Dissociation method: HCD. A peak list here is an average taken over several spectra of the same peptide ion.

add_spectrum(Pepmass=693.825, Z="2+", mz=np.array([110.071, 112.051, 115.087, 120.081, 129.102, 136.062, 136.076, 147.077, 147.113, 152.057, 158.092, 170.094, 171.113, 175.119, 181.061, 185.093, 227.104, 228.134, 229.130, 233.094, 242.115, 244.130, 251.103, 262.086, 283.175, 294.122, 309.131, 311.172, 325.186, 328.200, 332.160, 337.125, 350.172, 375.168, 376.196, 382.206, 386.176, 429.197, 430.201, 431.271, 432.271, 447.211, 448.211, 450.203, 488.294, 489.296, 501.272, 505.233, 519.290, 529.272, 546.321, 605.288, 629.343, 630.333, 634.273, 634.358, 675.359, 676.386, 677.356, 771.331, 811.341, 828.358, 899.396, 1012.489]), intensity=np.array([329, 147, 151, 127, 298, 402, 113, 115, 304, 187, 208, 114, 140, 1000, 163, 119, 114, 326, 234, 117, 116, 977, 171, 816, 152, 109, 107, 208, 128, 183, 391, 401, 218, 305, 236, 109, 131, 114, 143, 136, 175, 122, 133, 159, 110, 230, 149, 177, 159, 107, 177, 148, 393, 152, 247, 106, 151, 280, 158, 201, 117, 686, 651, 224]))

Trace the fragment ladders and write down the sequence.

With a charge of 2+, the precursor at m/z 693.825 amounts to 1385.635 Da as a neutral molecule.

y series | from C-terminus | start H2O + H+ (19.018):
y1 175.119: +156.101 = R
y(n) 376.196: +201.077 = a gap (could be N + S, in either order)
y(n) 505.233: +129.037 = E
y(n) 634.273: +129.040 = E
y(n) 771.331: +137.058 = H
y(n) 828.358: +57.027 = G
y(n) 899.396: +71.038 = A
y(n) 1012.489: +113.093 = L/I
Gap between the last y ion and the whole peptide (MH+): 374.15 = a gap of unknown composition

From the N-terminus, the b series, with one proton (1.007) as its origin:
b2 171.113: +170.106 = a gap (could be A + V, or G + L/I, in either order)
b3 228.134: +57.021 = G
b4 375.168: +147.034 = M(+15.99)

Sequence with mass gaps: <170.106>GM[Oxidation]LAGHEE<201.077>R. L stands for leucine or isoleucine, which have the same mass.

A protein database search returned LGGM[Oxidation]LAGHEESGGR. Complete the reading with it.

LG accounts for the 170.106 gap (calc. 170.106).
SGG accounts for the 201.077 gap (calc. 201.075).
The whole peptide comes to 1385.636 Da, against 1385.635 measured.

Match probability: 0.99
What each peak is:
* 110.071 = imm. H
* 158.092 = y1-17
* 171.113 = b2
* 175.119 = y1
* 228.134 = b3
* 262.086 = GGM[Oxidation] internal
* 311.172 = b4-64
* 332.160 = M[Oxidation]LA internal
* 375.168 = b4
* 376.196 = y4
* 386.176 = y7^2
* 450.203 = y9^2
* 505.233 = y5
* 634.273 = y6
* 771.331 = y7
* 811.341 = y8-17
* 828.358 = y8
* 899.396 = y9
* 1012.489 = y10